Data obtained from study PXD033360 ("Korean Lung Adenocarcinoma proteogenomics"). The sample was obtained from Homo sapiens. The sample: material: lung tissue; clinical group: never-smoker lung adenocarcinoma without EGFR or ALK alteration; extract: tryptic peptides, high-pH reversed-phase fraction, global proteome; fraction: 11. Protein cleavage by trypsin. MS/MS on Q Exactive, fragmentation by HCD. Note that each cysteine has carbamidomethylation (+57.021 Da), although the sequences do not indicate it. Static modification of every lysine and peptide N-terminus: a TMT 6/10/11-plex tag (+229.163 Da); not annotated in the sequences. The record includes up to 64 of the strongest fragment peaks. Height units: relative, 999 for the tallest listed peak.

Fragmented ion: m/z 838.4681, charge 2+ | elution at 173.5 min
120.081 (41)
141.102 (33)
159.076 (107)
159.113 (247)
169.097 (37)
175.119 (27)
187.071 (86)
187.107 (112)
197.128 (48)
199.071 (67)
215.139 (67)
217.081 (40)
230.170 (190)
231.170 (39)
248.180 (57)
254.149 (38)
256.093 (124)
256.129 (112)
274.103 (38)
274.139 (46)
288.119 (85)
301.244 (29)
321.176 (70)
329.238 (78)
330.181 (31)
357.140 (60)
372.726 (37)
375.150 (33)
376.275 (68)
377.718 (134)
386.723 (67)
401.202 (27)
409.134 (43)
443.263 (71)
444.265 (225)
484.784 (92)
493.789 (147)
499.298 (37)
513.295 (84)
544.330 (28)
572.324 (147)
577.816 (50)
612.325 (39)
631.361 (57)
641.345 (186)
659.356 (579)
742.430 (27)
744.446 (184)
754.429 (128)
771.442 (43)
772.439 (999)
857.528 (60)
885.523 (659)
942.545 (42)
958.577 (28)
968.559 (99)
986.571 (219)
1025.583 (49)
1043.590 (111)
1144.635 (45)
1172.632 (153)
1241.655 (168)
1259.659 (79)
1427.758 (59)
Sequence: VDQSILTGESVSVI
Probability: 0.99
Mods: only the fixed ones
Chemical formula: C70[13C]4H127N16[15N]O26
Precursor error: -1.6 ppm
Matched intensity: 81%
Backbone bonds with an ion: 11 of 13
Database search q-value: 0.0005
Peptide ends: one end was not made by the enzyme
Annotation:
- b5, 772.439
- b6, 885.523
- b4, 659.356
- int SV-CO, 159.113
- b2, 444.265
- b7, 986.571
- cleaved tag, 230.170
- b4-H2O, 641.345
- a5, 744.446
- b10-H2O, 1241.655
- b9, 1172.632
- b3, 572.324
- b5-H2O, 754.429
- int GES-H2O, 256.093
- int SV, 187.107
- int SVS-H2O, 256.129
- b8, 1043.590
- int TG, 159.076
- b7-H2O, 968.559
- int GE, 187.071
- int TGE, 288.119
- b10, 1259.659
- b1, 329.238
- int LT, 215.139
- int ES-H2O, 199.071
- a6, 857.528
- b12-H2O, 1427.758
- a4, 631.361
- b8-H2O, 1025.583
- int LT-H2O, 197.128
- int SVS, 274.139
- a9, 1144.635
- int ES, 217.081
- y2, 231.170
- int GES, 274.103
- int SV-H2O, 169.097
- int TGES, 375.150
- a1, 301.244
- a7, 958.577
- a3, 544.330
- int LTGE, 401.202